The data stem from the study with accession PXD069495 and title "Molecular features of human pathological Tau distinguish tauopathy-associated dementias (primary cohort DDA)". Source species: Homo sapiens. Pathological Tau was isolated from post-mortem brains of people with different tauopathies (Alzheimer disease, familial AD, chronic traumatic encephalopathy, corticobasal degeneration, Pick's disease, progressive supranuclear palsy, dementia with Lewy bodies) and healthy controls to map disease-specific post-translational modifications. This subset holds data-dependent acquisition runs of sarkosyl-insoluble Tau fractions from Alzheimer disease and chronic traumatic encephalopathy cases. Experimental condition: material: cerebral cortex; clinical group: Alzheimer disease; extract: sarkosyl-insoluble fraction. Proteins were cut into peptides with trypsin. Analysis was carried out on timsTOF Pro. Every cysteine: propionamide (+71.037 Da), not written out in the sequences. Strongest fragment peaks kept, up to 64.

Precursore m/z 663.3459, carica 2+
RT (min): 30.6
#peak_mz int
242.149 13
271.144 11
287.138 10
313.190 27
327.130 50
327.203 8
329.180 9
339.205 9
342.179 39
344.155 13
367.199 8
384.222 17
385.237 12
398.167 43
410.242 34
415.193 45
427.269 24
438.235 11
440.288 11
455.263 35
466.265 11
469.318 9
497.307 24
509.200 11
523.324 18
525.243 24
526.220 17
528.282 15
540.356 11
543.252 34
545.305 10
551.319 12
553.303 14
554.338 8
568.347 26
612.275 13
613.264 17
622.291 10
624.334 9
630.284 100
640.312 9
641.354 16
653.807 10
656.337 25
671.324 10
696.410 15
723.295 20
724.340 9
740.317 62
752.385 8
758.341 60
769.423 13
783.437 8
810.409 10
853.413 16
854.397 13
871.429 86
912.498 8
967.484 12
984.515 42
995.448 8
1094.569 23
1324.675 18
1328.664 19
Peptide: LAAAQQLSDSGHK [75%] / LAAAQLQSDSGHK [15%]
The order of two neighbouring residues is in doubt.
Precursor neutral mass: 1324.677 Da
Explained peaks for the leading candidate: y5 at 543.252, y6 at 630.284, y8 at 871.429, b4 at 327.203, b5 at 455.263, b7 at 696.410, b8 at 783.437, y5-H2O at 525.243, y5-NH3 at 526.220, y6-H2O at 612.275, y6-NH3 at 613.264, y8-H2O at 853.413, y8-NH3 at 854.397, b5-NH3 at 438.235, b10-H2O at 967.484, a5 at 427.269, int AAAQ at 342.179